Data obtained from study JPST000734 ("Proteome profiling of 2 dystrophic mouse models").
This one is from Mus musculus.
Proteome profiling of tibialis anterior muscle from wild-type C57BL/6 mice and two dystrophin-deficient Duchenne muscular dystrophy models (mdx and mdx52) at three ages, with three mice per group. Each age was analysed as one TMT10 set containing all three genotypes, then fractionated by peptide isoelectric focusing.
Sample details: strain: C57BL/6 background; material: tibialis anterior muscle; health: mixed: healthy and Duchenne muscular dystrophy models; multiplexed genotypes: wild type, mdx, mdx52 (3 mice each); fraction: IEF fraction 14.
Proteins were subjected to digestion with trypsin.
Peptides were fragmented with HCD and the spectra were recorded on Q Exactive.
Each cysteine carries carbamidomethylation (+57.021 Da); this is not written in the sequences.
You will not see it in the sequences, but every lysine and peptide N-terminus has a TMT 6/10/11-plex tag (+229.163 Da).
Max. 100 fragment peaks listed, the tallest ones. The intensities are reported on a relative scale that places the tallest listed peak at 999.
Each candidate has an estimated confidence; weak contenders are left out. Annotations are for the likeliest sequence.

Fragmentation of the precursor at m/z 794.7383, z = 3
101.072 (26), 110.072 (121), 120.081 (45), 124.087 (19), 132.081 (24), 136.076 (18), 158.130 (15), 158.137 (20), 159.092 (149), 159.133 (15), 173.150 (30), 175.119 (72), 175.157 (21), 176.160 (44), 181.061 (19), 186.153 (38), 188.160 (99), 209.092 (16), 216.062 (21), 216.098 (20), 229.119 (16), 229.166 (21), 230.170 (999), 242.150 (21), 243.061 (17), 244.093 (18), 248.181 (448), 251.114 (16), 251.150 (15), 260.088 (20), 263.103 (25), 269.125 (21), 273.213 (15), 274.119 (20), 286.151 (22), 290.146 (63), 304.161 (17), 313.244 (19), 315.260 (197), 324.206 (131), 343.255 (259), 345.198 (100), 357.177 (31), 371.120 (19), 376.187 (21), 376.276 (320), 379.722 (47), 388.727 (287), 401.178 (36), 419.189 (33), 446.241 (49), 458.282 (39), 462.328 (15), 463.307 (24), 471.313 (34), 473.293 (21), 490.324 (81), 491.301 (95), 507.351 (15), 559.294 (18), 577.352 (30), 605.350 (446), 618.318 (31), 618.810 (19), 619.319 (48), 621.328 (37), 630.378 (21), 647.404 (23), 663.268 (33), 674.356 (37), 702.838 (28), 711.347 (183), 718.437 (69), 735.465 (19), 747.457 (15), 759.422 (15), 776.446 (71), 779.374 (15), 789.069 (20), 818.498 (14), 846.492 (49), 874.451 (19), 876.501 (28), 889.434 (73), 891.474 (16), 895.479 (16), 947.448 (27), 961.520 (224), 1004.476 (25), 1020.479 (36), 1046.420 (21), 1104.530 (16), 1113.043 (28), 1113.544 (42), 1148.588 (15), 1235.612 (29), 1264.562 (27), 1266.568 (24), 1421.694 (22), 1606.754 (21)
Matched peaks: y1 376.276, y2 491.301, y3 647.404, y3²⁺ 324.206, y4 776.446, y4²⁺ 388.727, y5 891.474, y5²⁺ 446.241, y8 1235.612, y9 1421.694, y9²⁺ 711.347, y12²⁺ 889.434, y14²⁺ 1020.479, b1 343.255, b2 490.324, b3 605.350, b4 718.437, b5 846.492, b6 961.520, b11 1606.754, y2-H2O 473.293, y3-NH3 630.378, y4-NH3 759.422, y4-H2O²⁺ 379.722, y5-NH3 874.451, y9-NH3²⁺ 702.838, a1 315.260, a2 462.328, a3 577.352, a5 818.498, parent-NH3³⁺ 789.069, internal-SQ 216.098, internal-DL 229.119, internal-LQ 242.150, internal-QD 244.093, internal-FD 263.103, internal-WS 274.119, internal-ER 286.151, internal-DLQ 357.177, internal-FDL 376.187, internal-DER 401.178, Q immonium 101.072, F immonium 120.081, W immonium 159.092, whole tag 230.170
Matches: {"IFDLQDWSQEDERDK": 0.99}
Theoretical neutral mass: 2381.1905 Da; Precursor mass error: +1.1 ppm; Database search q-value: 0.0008; From protein: Succinate--CoA ligase [ADP-forming] subunit beta, mitochondrial (Sucla2, Q9Z2I9); Residues: 288-302; Order not fixed by the main ion series: S8-E10